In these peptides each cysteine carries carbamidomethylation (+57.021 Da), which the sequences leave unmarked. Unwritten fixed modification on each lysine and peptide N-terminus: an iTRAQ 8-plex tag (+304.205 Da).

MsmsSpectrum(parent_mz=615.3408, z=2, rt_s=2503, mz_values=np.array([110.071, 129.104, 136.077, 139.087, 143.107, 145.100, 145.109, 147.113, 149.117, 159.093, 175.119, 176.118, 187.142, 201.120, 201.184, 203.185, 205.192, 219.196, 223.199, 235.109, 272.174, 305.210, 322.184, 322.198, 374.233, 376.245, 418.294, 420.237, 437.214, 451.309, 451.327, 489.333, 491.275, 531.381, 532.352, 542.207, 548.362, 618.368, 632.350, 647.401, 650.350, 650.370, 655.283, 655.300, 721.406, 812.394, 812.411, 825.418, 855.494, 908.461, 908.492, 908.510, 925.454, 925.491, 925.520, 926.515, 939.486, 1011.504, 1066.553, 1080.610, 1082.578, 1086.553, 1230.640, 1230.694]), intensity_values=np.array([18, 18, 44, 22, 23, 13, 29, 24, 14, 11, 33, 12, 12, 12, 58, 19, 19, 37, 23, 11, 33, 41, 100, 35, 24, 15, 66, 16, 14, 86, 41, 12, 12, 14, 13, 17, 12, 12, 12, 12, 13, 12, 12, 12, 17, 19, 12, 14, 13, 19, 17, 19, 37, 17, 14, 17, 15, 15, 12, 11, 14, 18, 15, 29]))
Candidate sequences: {"IIFDDFR": "very strong, 98%"}
Chemical formula: C51[13C]7H88N13[15N]O15
Monoisotopic mass: 1228.6759 Da
Error: -7.2 ppm
Bonds covered: 5 of 6
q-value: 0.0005
From protein: Dolichyl-diphosphooligosaccharide--protein glycosyltransferase subunit STT3A (STT3A, A0ABI7XW83)
Residues: 500-506
Species: Felis catus
Observed mass: 1228.667 Da
Labelled peaks: 322.18 is y2; 418.29 is b1; 175.12 is y1; 812.39 is y6; 908.51 is b5; 437.21 is y3; 531.38 is b2

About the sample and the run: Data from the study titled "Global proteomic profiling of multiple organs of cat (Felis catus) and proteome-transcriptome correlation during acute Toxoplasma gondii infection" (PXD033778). Biological source: Felis catus. Recorded for this sample: time: 7 days post-infection. The sample was digested using trypsin. Note that the instrument was TripleTOF 5600.